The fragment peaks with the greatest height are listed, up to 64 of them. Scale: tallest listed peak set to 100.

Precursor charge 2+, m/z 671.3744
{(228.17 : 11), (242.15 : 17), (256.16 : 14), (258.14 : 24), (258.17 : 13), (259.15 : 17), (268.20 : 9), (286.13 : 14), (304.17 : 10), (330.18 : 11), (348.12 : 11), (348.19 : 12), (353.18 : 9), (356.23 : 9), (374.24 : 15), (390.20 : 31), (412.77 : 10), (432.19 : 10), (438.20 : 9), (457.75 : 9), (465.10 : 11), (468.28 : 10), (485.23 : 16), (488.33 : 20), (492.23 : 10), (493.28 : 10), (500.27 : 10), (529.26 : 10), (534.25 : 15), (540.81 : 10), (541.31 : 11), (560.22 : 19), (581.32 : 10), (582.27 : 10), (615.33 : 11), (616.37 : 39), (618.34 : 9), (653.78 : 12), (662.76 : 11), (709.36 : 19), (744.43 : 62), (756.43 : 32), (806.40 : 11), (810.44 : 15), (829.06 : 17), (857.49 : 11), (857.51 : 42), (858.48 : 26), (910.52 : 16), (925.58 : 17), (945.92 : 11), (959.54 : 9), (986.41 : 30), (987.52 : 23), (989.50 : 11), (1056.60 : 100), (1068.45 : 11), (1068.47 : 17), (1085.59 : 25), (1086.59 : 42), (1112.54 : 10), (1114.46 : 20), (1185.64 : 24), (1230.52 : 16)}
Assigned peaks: 374.24 is y3 | 616.37 is y5 | 744.43 is y6 | 857.51 is y7 | 493.28 is y8++ | 1056.60 is y9 | 1185.64 is y10 | 485.23 is b4 | 709.36 is b6-NH3 | 258.14 is a2
Interpretation: (cam)-VEAQLQELQVK (high, 85%)
PTMs: carbamidomethylation on the N-terminus | Elemental formula: C58H100N16O20 | Theoretical neutral mass: 1340.7300 Da | Backbone bonds with an ion: 7 of 10 | Source protein: Myosin-9 (MYH9, P35579) | Position in protein: 1250-1260 | Protein's organism: Homo sapiens | Order taken from the database: E7-L8, Q9-K11

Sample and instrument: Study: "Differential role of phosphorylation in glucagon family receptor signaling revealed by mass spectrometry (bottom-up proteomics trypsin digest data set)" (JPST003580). The specimen is from Homo sapiens. Recorded for this sample: strain: FreeStyle 293-F; material: cells; treatment: glucagon (1-29); dose: 1 µM; time: 10 min. Protein digestion was performed with trypsin.